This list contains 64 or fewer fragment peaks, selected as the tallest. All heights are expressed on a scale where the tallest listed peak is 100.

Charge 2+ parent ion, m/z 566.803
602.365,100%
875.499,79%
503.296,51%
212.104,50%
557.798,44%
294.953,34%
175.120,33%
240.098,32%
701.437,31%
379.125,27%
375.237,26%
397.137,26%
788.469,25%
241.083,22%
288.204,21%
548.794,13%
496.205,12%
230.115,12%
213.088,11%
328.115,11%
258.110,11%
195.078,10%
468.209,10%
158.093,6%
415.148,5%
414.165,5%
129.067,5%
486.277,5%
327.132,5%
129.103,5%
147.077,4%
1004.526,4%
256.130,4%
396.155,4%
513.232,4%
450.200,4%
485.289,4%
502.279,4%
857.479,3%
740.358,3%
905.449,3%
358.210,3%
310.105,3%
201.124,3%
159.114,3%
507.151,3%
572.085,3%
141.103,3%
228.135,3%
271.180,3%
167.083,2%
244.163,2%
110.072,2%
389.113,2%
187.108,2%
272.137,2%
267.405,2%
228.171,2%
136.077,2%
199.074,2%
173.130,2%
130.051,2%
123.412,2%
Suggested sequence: QESSVVQSLR, probability 99%
Modifications: none
Monoisotopic mass: 1131.5884 Da
Matched intensity: 67%
Protein: Synaptotagmin-16 (SYT16, Q17RD7)
Protein's organism: Homo sapiens
Fragment ions: 158.093 = y1-NH3, 159.114 = int(SV-CO), 173.130 = int(SL-CO), 175.120 = y1, 187.108 = int(SV), 201.124 = int(SL), 228.135 = int(VQ), 230.115 = a2, 240.098 = b2-H2O, 241.083 = b2-NH3, 258.110 = b2, 271.180 = y2-NH3, 288.204 = y2, 327.132 = b3-H2O, 328.115 = b3-NH3, 358.210 = y3-NH3, 375.237 = y3, 414.165 = b4-H2O, 415.148 = b4-NH3, 485.289 = y4-H2O, 503.296 = y4, 513.232 = b5-H2O, 557.798 = p-H2O++, 602.365 = y5, 701.437 = y6, 740.358 = b7-H2O, 788.469 = y7, 875.499 = y8

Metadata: Origin (species): Homo sapiens. The fragments were produced by HCD.